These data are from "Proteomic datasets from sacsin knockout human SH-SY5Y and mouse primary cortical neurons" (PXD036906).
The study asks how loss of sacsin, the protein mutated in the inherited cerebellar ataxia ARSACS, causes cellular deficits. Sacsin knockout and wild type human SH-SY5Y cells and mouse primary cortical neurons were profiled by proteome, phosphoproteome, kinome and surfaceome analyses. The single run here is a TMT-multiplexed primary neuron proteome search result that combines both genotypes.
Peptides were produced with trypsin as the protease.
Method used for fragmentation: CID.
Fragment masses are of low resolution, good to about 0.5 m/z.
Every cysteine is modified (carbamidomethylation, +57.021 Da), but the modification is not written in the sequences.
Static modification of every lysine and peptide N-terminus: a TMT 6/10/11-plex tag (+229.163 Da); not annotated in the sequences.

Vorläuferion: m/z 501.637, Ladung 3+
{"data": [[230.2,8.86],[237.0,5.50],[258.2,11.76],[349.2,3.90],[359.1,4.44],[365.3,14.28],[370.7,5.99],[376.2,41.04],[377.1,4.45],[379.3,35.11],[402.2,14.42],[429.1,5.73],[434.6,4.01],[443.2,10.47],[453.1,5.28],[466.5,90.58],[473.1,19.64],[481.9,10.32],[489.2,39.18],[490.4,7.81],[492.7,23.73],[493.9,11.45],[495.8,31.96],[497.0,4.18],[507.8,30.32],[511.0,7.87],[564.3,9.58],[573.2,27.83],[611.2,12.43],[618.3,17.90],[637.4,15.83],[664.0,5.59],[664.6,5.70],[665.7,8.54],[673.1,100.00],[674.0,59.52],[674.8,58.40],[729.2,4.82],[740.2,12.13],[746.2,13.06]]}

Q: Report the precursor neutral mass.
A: Multiplying (m/z − 1.00728) by 3 gives a neutral mass of 1501.889 Da.

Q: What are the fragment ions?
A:
y1 +K 376.2
y2 +L 489.2
y3 +E 618.3
y4 +Q 746.2
y7++ +RLE 573.2
b2++ +ER 258.2
b4++ +LE 379.3
b5++ +Q 443.2
b6++ +E 507.8
y5-H2O++ 429.1
b3-NH3 611.2
precursor-H2O+++ 495.8
y1 13C 377.1
y2 13C 490.4

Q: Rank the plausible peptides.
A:
1. ERLEQELK [99%]

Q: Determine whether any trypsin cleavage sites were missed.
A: 1 (after R2).

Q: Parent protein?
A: Exocyst complex component 4 (Exoc4, O35382), residues 302 to 309.

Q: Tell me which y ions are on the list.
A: y1, y2, y3, y4 and y7.